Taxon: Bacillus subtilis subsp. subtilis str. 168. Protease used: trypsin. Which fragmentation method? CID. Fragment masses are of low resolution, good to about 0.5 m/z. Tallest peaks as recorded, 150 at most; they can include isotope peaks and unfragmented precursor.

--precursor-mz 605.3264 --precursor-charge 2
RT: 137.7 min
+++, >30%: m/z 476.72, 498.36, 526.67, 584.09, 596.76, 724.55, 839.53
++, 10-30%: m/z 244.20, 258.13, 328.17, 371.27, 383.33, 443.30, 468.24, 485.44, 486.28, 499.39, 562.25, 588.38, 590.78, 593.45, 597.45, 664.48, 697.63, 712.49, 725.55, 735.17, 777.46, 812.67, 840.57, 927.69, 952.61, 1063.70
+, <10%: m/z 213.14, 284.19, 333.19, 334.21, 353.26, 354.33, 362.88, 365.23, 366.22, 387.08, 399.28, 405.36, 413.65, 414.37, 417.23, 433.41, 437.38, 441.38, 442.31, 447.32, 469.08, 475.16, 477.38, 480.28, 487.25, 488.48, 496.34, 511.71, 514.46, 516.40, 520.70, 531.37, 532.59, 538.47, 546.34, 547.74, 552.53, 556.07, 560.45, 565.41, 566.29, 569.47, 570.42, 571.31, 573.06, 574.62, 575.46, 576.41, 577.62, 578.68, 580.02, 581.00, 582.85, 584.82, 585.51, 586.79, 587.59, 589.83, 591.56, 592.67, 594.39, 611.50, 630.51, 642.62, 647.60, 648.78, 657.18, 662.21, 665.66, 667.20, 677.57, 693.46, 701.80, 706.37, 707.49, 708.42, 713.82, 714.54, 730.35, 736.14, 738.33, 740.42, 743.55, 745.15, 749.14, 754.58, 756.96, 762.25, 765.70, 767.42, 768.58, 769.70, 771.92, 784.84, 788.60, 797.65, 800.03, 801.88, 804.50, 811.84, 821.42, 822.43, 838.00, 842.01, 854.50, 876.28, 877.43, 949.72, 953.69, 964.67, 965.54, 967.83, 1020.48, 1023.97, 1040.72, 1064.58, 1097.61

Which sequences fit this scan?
{"[Carbamyl]-DVLDLIDHVK": "highly likely, 85%"}

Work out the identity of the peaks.
  839.53 y7
  596.76 precursor-H2O^2
  526.67 y9^2
  498.36 y4
  476.72 y8^2
  724.55 y6
  952.61 y8
  840.57 y7 isotope
  486.28 b4
  258.13 b2
  371.27 b3
  593.45 y5-H2O
  1063.70 b9
  712.49 b6
  383.33 y3
  725.55 y6 isotope
  468.24 b4-H2O
  499.39 y4 isotope
  480.28 y4-H2O
  953.69 y8 isotope
  611.50 y5
  1064.58 b9 isotope
  353.26 b3-H2O
  487.25 b4 isotope
  469.08 b4-H2O isotope

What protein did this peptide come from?
UDP-N-acetylenolpyruvoylglucosamine reductase (murB, P18579), residues 272 to 281.

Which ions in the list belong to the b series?
b2, b3, b4, b6 and b9.

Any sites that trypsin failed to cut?
Missed cleavages: none.